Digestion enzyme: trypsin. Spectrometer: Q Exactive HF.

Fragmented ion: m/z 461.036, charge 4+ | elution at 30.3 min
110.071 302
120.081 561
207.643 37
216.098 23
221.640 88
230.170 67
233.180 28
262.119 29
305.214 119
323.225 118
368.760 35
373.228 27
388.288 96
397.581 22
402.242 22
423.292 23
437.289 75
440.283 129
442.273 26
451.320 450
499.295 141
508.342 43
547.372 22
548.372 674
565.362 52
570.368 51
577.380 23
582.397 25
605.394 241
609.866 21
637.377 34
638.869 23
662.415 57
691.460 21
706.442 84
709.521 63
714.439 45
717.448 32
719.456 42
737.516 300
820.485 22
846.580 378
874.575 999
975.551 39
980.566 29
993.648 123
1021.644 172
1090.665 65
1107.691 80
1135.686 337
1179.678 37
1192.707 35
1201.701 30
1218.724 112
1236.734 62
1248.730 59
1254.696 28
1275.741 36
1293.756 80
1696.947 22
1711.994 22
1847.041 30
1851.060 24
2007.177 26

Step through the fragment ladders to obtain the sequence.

The precursor has m/z 461.036 and charge 4+, which gives a neutral mass of 1840.115 Da.

y series, reading in from the C-terminus, initial value water plus a proton (19.018):
y1 451.320: +432.302 = K(+304.21)
y2 548.372: +97.052 = P
y3 605.394: +57.022 = G
y4 706.442: +101.048 = T
y5 820.485: +114.043 = N
Spacing between the final y ion and MH+: 1020.64 = an open gap

The b ladder begins at 1.007 (a proton) and is read from the N-terminus:
b1 737.516: +736.509 = K(+304.21) with the terminal +304.21
b2 874.575: +137.059 = H
b3 1021.644: +147.069 = F
b4 1135.686: +114.042 = N
b5 1236.734: +101.048 = T
b6 1293.756: +57.022 = G
The last b ion falls 529.36 short of MH+ minus water, which corresponds to maybe K(+304.21) + P; order not shown

Assigned peptide (+304.21)-K(+304.21)HFNTGPK(+304.21), theoretical mass 1840.114 Da.

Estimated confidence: 0.99
What each peak is: 110.071 immonium H; 120.081 immonium F; 216.098 NT internal; 262.119 FN internal; 305.214 whole tag; 451.320 y1; 548.372 y2; 605.394 y3; 609.866 b5-H2O++; 638.869 b6-NH3++; 706.442 y4; 709.521 a1; 737.516 b1; 820.485 y5; 846.580 a2; 874.575 b2; 993.648 a3; 1021.644 b3; 1107.691 a4; 1135.686 b4; 1218.724 b5-H2O; 1236.734 b5; 1275.741 b6-H2O; 1293.756 b6